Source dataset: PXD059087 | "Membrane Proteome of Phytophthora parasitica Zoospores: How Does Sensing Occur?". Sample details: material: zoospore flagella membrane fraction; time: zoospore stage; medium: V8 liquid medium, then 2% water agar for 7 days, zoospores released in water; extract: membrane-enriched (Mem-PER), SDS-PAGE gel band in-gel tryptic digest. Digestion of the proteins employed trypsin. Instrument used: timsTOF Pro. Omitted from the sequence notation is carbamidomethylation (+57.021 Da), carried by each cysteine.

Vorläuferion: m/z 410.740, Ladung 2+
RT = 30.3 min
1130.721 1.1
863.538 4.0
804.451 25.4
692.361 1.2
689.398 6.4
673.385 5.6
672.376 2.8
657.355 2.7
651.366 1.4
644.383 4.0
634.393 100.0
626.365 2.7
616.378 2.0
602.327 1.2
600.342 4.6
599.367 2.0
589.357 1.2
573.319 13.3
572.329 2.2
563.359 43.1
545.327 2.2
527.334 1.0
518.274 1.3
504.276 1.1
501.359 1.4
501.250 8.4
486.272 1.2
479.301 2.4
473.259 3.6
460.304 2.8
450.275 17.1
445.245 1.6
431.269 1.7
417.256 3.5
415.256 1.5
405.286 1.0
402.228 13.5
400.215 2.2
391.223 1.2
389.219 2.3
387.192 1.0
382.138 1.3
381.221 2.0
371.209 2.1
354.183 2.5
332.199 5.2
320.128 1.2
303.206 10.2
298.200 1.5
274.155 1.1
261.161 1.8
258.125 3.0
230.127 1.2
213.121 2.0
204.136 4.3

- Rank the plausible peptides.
  1) WALFVGK | very high

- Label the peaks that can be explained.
  y2 at 204.136, y3 at 303.206, y4 at 450.275, y5 at 563.359, y6 at 634.393, b2 at 258.125, b3 at 371.209, b4 at 518.274, a2 at 230.127, prec-NH3²⁺ at 402.228, LF internal at 261.161, ALF internal at 332.199, ALFV internal at 431.269

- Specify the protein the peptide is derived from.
  DUSP domain-containing protein (L914_00047, W2PAS1), residues 408 to 414; number of other genes with the same peptide: 3.

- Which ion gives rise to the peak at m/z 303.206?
  It is y3 at m/z 303.206: the last 3 residues (VGK), charge 1+.

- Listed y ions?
  y2, y3, y4, y5 and y6.

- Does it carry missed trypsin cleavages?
  No missed cleavages.